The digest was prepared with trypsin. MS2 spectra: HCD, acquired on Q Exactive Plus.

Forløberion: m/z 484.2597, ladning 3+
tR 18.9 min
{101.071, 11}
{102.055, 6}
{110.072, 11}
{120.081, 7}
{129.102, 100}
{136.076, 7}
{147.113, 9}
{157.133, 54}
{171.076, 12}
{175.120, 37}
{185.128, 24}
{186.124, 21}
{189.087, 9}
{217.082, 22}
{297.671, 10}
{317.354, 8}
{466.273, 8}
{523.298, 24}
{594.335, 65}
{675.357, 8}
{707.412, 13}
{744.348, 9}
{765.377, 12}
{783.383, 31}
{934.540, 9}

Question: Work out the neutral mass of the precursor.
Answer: From (m/z − 1.00728) × 3 we get 1449.757 Da.

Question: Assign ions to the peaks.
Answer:
- y1 +R, 175.12
- y3 +YK, 466.27
- y4 +G, 523.30
- y5 +A, 594.34
- y5++, 297.67
- y6 +L, 707.41
- y8 +NL, 934.54
- y12++, 675.36
- b2 +TD, 217.08
- b7, 744.35
- a2, 189.09
- internal LA-CO, 157.13
- internal LA, 185.13
- internal GK, 186.12
- Y immonium, 136.08

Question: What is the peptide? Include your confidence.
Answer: {"TDDGKNLLAGYKR": 0.99}

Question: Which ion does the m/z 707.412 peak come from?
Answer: It is y6 at m/z 707.412: the last 6 residues (LAGYKR), charge 1+.

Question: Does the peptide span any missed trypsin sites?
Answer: 2, namely after K5 and K12.

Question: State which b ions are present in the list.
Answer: b2 and b7.

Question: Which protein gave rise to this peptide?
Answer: Glycine--tRNA ligase beta subunit (glyS, A0A0H3C804), residues 574 to 586.